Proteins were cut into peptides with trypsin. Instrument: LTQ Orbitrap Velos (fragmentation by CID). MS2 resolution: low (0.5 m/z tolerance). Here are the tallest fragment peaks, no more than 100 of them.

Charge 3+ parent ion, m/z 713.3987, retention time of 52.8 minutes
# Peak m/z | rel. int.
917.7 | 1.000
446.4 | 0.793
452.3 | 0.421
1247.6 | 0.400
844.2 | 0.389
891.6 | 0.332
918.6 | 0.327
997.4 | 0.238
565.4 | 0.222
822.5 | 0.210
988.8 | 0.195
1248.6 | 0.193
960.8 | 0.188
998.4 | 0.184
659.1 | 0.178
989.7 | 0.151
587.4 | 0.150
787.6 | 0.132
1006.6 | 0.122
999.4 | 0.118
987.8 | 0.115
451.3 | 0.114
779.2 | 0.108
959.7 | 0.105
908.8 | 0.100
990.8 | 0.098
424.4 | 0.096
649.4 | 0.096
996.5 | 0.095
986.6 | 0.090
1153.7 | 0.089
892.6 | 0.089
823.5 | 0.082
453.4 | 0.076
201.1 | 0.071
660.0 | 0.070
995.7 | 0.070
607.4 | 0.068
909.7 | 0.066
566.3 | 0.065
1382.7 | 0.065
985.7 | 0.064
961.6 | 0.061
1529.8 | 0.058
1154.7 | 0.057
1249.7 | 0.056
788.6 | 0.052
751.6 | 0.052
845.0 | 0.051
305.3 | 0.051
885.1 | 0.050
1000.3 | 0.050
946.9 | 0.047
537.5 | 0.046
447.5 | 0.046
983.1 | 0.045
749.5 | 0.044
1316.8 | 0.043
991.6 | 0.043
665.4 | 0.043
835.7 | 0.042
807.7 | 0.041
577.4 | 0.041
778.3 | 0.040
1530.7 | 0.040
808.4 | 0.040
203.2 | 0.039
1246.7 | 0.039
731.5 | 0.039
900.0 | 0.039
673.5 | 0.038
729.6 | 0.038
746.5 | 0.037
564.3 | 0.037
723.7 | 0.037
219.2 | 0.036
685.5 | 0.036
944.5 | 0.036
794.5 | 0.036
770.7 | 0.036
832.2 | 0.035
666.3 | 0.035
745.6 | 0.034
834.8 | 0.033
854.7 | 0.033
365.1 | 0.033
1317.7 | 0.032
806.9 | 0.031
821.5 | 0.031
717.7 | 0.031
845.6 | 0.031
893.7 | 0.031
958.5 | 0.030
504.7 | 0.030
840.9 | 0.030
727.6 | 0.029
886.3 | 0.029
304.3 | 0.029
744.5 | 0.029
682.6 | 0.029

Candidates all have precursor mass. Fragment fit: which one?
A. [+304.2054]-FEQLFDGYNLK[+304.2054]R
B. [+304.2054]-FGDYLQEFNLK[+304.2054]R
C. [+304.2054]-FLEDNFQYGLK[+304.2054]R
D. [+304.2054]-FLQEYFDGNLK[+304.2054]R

[+304.2054]-FLQEYFDGNLK[+304.2054]R, choice D. b and y ions matched to peaks: 10 for A, 7 for B, 7 for C and 18 for D.

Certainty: high
Matched peaks: 424.4 a1, 446.4 y5²⁺, 452.3 b1, 453.4 b1 iso1, 537.5 a2, 565.4 b2, 566.3 b2 iso1, 577.4 y7²⁺, 607.4 y2, 659.1 y8²⁺, 665.4 a3, 787.6 y10²⁺, 794.5 a4, 822.5 b4, 823.5 b4 iso1, 844.2 y11²⁺, 891.6 y5, 892.6 y5 iso1, 985.7 b5, 1006.6 y6, 1153.7 y7, 1154.7 y7 iso1, 1247.6 b7, 1248.6 b7 iso1, 1316.8 y8, 1317.7 y8 iso1